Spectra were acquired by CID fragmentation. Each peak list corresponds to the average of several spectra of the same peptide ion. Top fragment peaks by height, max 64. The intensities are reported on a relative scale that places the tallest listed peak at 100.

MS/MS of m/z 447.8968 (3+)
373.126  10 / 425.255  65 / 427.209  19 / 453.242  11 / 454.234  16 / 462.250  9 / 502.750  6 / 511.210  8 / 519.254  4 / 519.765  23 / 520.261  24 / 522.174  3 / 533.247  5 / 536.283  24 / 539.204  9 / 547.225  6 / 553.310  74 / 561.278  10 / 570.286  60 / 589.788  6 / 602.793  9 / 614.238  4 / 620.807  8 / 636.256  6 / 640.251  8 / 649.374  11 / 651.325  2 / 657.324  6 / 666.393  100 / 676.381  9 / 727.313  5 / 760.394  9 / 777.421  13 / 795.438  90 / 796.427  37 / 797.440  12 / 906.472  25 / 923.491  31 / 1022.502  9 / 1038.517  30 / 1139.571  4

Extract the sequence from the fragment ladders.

The precursor has m/z 447.8968 and charge 3+, which gives a neutral mass of 1340.669 Da.

The y series is read from the C-terminus and starts from water plus a proton (19.018):
y(n) 425.255: +406.237 = a stretch of undetermined residues
y(n) 553.310: +128.055 = Q
y(n) 666.393: +113.083 = L/I
y(n) 795.438: +129.045 = E
y(n) 923.491: +128.053 = Q
y(n) 1038.517: +115.026 = D
y(n) 1139.571: +101.054 = T
Remainder from the last y ion to MH+: 202.10 = maybe T + T

Together the steps give (202.10 Da)TDQELQ(406.237 Da), with each open stretch written as its mass. Leu and Ile weigh the same, so both are written L.

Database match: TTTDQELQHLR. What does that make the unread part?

202.10: TT, 202.095 by calculation
406.237: HLR, 406.244 by calculation
Whole peptide: calculated 1340.668 Da, measured 1340.669.

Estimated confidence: 99%
Assignments: 373.126: internal DQE; 425.255: y3; 453.242: y7-H2O++; 462.250: y7++; 519.765: y8++; 520.261: y8++ M+1; 536.283: y4-NH3; 547.225: b5; 553.310: y4; 561.278: y9-H2O++; 570.286: y9++; 620.807: y10++; 649.374: y5-NH3; 666.393: y5; 777.421: y6-H2O; 795.438: y6; 906.472: y7-NH3; 923.491: y7; 1038.517: y8; 1139.571: y9